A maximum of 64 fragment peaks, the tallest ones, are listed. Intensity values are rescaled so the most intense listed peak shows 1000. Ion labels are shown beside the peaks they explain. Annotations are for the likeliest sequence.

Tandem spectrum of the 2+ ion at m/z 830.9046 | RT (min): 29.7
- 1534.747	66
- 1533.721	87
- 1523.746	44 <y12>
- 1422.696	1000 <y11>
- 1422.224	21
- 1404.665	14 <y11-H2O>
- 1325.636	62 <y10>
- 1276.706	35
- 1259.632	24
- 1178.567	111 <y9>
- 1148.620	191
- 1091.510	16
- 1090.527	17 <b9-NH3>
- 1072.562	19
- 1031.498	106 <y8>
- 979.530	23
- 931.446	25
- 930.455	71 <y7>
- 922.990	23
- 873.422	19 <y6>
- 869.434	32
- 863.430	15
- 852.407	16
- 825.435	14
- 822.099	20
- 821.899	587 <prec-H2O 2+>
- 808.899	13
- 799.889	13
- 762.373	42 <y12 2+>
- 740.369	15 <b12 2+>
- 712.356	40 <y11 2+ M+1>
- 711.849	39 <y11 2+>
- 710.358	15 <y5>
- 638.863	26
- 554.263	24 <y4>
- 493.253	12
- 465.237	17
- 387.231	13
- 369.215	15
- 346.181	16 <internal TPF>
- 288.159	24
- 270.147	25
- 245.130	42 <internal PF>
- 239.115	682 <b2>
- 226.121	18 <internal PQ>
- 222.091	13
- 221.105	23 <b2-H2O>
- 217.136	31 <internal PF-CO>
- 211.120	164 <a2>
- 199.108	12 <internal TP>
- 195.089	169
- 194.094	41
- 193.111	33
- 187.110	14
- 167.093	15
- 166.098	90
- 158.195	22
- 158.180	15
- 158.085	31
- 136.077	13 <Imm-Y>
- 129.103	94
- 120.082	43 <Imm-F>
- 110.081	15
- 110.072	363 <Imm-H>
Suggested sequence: HTPFFTGYRPQFY (very high, 99%)
Modified residues: none | Elemental formula: C82H105N19O19 | Mass error: +6.8 ppm | Matched intensity: 73% | Bond coverage: 10 of 12 | Neutral mass: 1659.795 Da | Specificity: one end was not made by the enzyme | Order not fixed by the main ion series: P10-F12

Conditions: The enzyme used for digestion was trypsin. Instrument: Orbitrap Exploris 480 (fragmentation by HCD).